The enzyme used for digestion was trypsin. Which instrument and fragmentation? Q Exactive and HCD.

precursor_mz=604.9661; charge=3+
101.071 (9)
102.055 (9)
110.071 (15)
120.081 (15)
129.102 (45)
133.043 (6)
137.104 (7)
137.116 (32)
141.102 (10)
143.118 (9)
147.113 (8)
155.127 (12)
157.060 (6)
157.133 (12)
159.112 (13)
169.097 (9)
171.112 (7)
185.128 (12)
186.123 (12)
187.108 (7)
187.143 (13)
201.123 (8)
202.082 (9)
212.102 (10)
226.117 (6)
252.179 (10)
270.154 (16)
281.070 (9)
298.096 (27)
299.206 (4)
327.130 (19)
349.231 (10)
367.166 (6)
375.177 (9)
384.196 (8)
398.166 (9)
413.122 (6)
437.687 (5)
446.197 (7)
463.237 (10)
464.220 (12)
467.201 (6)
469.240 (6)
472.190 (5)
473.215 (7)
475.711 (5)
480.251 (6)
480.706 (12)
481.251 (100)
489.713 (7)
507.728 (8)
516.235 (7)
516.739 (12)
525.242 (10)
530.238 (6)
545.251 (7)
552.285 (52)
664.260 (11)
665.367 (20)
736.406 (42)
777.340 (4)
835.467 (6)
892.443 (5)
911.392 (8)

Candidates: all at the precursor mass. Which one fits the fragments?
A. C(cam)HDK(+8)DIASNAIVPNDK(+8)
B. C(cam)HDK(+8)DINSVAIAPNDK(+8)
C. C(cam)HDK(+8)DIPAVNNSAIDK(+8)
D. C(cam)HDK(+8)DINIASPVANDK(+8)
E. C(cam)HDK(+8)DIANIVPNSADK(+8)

C(cam)HDK(+8)DINSVAIAPNDK(+8) (B).

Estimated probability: 99%
Ions assigned: imm H = 110.071 | a1 = 133.043 | y1-H2O = 137.116 | int. AP-CO = 141.102 | int. VA-CO = 143.118 | y1 = 155.127 | int. AI-CO = 157.133 | int. SV-CO = 159.112 | int. AP = 169.097 | int. VA = 171.112 | int. AI = 185.128 | int. SV = 187.108 | int. NS = 202.082 | int. PN = 212.102 | y2 = 270.154 | b2 = 298.096 | int. PND = 327.130 | y3-NH3 = 367.166 | y3 = 384.196 | int. APND = 398.166 | b3 = 413.122 | b7-NH3++ = 437.687 | b7++ = 446.197 | y4-H2O = 463.237 | y4-NH3 = 464.220 | int. DK(+8)DI = 480.251 | b8-H2O++ = 480.706 | y4 = 481.251 | b8++ = 489.713 | b9-H2O++ = 530.238 | y5 = 552.285 | b5 = 664.260 | y6 = 665.367 | y7 = 736.406 | b6 = 777.340 | y8 = 835.467